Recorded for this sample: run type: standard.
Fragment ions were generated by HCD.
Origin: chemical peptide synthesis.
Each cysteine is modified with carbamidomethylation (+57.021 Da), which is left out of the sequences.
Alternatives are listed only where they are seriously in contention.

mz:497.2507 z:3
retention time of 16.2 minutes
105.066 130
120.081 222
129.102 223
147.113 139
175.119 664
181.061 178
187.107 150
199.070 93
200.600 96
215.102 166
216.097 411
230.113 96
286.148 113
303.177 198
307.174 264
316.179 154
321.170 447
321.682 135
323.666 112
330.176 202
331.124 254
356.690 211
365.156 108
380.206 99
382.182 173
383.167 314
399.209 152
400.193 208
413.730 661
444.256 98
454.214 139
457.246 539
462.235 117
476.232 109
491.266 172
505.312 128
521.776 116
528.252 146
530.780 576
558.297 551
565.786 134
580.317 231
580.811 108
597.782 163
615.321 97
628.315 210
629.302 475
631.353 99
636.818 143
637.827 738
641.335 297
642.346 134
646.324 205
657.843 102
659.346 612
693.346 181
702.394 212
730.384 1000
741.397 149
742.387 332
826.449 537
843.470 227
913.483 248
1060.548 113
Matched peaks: y1 175.119; y4 505.312; y7 826.449; y7²⁺ 413.730; y8 913.483; y8²⁺ 457.246; y9 1060.548; y9²⁺ 530.780; y10²⁺ 580.317; y11²⁺ 637.827; b2 216.097; b3 331.124; y6-NH3²⁺ 356.690; y9-H2O²⁺ 521.776; y12-NH3²⁺ 693.346; b2-NH3 199.070; immonium F 120.081
Candidate: SQDVFSPSHKTTR, probability 99%
Chemical formula: C63H100N20O22
Calculated monoisotopic mass: 1488.7321 Da
Matched intensity: 37%
Cleavages seen: 7 of 12
Measured neutral mass: 1488.730 Da
Order not fixed by the main ion series: S1-Q2, P7-H9, K10-T12